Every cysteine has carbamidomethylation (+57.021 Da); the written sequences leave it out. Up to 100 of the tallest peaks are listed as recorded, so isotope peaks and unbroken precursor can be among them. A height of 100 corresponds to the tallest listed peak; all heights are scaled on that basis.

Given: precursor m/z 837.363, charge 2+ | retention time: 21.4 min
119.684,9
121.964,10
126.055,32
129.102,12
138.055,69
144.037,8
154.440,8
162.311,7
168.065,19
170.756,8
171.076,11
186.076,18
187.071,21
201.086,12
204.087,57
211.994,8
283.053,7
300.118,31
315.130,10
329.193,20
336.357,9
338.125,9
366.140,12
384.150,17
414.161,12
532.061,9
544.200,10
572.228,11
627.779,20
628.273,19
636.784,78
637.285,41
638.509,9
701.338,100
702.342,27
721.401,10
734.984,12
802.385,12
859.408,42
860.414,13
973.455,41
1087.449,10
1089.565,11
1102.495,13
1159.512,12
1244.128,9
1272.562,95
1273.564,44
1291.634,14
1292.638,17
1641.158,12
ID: GEAGSP[+15.9949]GENGTP[+15.9949]GAMGPR
Estimated probability: 70%
Other candidates: GEAGSP[+15.9949]GENGTPGAM[+15.9949]GPR [20%]
Positional isomers that this scan does not fully resolve.
Species: Sparus aurata; Observed mass: 1672.711 Da
Ions assigned (first sequence): y7 (701.338), y13 (1272.562), y13++ (636.784), y13 isotope (1273.564), y9 (859.408), y10 (973.455), y13++ isotope (637.285), int(P[+15.9949]GE) (300.118), y7 isotope (702.342), b2 (187.071), y3 (329.193), y13-H2O++ (627.779), b5-H2O (384.150), y11 (1102.495), y9 isotope (860.414), int(P[+15.9949]GEN) (414.161), y8 (802.385), y12 (1159.512), int(EA) (201.086), b7 (572.228), int(P[+15.9949]G) (171.076), b4 (315.130)

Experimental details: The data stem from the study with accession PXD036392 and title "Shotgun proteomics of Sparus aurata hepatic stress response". The sample originates from Sparus aurata. Sample conditions: material: liver; trial: overcrowding; time: 54 days. Protein digestion was performed with trypsin. Instrument = Q Exactive.